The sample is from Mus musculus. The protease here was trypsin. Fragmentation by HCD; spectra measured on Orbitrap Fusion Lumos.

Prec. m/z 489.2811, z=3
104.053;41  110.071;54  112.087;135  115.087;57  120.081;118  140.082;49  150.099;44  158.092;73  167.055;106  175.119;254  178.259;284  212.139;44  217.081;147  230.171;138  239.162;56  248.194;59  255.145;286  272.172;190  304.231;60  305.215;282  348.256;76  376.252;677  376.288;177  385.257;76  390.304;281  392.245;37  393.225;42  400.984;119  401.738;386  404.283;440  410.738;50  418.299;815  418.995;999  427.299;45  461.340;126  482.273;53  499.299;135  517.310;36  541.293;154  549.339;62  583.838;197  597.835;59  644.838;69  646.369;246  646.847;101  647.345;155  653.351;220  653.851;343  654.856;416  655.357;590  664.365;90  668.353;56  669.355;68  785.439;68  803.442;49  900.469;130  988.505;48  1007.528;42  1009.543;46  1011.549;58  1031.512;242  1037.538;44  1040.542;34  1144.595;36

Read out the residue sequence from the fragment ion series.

Neutral mass 1464.821 Da (precursor m/z 489.2811, 3+).

Start at 19.018 (water plus a proton) and follow the y series from the C-terminus:
y1 175.119: +156.101 = R
y2 272.172: +97.053 = P
y3 385.257: +113.085 = L/I
y4 499.299: +114.042 = N
y5 646.369: +147.070 = F
Step from the final y ion to the whole peptide (MH+): 819.46 = residues not identified by this step

b ladder as read from the N-terminus, with a proton (1.007) as the base:
b1 418.299: +417.292 = L/I with the terminal +304.21
b2 549.339: +131.040 = M
b3 664.365: +115.026 = D

b 664.365 plus y 646.369 differs from the neutral mass plus two protons by 156.10 = R

It matches (+304.21)-IMDRFNLPR, which is 1464.820 Da by calculation. Caveat: nothing in these steps tells L from I.

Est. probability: 99%
Explained peaks: 104.053 -> imm(M), 112.087 -> imm(R-NH3), 120.081 -> imm(F), 158.092 -> y1-NH3, 175.119 -> y1, 255.145 -> y2-NH3, 272.172 -> y2, 305.215 -> tag ion, 385.257 -> y3, 390.304 -> a1, 393.225 -> y6-NH3²⁺, 401.738 -> y6²⁺, 410.738 -> b4²⁺, 418.299 -> b1, 482.273 -> y4-NH3, 499.299 -> y4, 541.293 -> b6²⁺, 549.339 -> b2, 597.835 -> b7²⁺, 646.369 -> y5, 664.365 -> b3, 785.439 -> y6-NH3, 803.442 -> b4-NH3, 900.469 -> y7-NH3, 1031.512 -> y8-NH3